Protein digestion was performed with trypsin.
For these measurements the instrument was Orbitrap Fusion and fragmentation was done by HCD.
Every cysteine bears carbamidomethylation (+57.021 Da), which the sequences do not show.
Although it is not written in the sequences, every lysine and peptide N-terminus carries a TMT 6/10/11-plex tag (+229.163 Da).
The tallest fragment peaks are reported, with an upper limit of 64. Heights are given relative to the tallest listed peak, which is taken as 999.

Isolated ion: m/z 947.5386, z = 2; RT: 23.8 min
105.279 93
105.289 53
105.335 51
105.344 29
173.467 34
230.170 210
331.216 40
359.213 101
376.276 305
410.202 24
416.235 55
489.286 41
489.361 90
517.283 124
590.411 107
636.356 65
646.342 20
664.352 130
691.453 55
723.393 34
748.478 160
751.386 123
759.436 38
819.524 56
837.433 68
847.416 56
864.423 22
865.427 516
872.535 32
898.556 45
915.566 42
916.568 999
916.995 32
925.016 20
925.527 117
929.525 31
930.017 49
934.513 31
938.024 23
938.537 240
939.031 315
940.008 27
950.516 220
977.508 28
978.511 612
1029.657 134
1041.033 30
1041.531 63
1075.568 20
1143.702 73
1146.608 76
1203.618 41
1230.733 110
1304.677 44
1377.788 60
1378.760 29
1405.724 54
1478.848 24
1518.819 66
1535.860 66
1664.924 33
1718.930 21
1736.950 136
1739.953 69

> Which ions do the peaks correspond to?
376.276 y1 +K, 489.361 y2 +I, 590.411 y3 +T, 691.453 y4 +T, 748.478 y5 +G, 819.524 y6 +A, 916.568 y7 +P, 1029.657 y8 +L, 1143.702 y9 +N, 1230.733 y10 +S, 1377.788 y11 +F, 1478.848 y12 +T, 1535.860 y13 +G, 359.213 b1 +E, 416.235 b2 +G, 517.283 b3 +T, 664.352 b4 +F, 751.386 b5 +S, 865.427 b6 +N, 978.511 b7 +L, 1075.568 b8 +P, 1146.608 b9 +A, 1203.618 b10 +G, 1304.677 b11 +T, 1405.724 b12 +T, 1518.819 b13 +I, 898.556 y7-18, 759.436 y13-18^2, 646.342 b4-18, 847.416 b6-18, 331.216 a1, 489.286 a3, 636.356 a4, 723.393 a5, 837.433 a6, 950.516 a7, 938.537 parent-18^2, 939.031 parent-17^2, 230.170 intact tag

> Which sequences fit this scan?
EGTFSNLPAGTTIK (almost certain)